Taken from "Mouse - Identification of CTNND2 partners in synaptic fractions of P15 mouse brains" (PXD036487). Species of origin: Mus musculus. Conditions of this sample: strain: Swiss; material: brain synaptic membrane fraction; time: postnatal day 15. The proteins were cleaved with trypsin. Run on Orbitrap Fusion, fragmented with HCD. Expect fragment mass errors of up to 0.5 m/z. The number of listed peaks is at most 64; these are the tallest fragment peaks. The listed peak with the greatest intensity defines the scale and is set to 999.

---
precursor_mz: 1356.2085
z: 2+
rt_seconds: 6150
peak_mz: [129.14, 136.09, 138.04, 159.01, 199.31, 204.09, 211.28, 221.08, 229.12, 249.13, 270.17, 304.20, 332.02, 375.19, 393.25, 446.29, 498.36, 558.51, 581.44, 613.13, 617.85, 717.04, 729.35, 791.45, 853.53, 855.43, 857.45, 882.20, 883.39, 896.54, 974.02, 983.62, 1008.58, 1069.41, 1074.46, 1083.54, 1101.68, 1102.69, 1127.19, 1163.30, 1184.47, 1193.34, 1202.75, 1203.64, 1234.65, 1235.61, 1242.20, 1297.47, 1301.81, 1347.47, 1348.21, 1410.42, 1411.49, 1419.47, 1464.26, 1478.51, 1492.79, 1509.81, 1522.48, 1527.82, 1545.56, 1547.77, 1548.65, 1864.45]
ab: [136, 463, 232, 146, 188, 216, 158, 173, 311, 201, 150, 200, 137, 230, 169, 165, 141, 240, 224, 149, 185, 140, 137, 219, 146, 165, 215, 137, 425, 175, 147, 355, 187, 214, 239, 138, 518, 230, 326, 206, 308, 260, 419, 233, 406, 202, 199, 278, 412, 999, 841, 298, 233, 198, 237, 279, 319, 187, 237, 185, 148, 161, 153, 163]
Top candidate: NSSVASEAHGEDLIVTPFAQVLASLR
Confidence in the match: 99%
Matched intensity: 45% | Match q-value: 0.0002 | Taxon: Mus musculus | Order taken from the database: N1-A5, S6-A8, G10-E11, P17-F18, A19-L22, S24-R26
Ions assigned:
270.17 → y2-H2O
375.19 → y3
446.29 → y4
729.35 → b8-NH3
855.43 → a9
857.45 → y8
883.39 → b9
983.62 → y18 2+
1069.41 → b11
1083.54 → y20 2+ or y10-H2O
1101.68 → y10
1102.69 → y10 isotope
1127.19 → y21 2+
1184.47 → b12
1202.75 → y11
1203.64 → y11 isotope
1297.47 → b13
1301.81 → y12
1347.47 → p-H2O 2+
1410.42 → b14
1411.49 → b14 isotope
1492.79 → b15-NH3
1509.81 → b15
1527.82 → y14